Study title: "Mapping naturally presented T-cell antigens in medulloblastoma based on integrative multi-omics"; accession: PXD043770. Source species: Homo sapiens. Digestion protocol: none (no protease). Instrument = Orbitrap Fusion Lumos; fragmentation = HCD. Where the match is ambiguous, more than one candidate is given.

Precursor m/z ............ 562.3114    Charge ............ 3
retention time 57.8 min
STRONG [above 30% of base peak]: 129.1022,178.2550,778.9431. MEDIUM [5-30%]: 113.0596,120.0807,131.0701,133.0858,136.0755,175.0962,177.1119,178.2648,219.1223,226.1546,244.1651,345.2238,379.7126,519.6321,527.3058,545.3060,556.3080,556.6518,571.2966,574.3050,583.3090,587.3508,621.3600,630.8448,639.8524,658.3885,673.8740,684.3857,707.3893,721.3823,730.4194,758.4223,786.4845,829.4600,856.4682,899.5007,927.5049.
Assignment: DRWILTAAHTLYPK
How sure: moderate
Other candidates: DRWILTAAHTIYPK, very weak
Leucine and isoleucine cannot be told apart here.
Peak assignments, assuming the first:
244.1651 → y2
621.3600 → y5
758.4223 → y6
379.7126 → y6(2+)
829.4600 → y7
707.3893 → y12(2+)
571.2966 → b4
684.3857 → b5
856.4682 → b7
927.5049 → b8
583.3090 → b10(2+)
639.8524 → b11(2+)
721.3823 → b12(2+)
129.1022 → y1-18
226.1546 → y2-18
574.3050 → b10-18(2+)
630.8448 → b11-18(2+)
556.3080 → precursor-18(3+)
136.0755 → imm. Y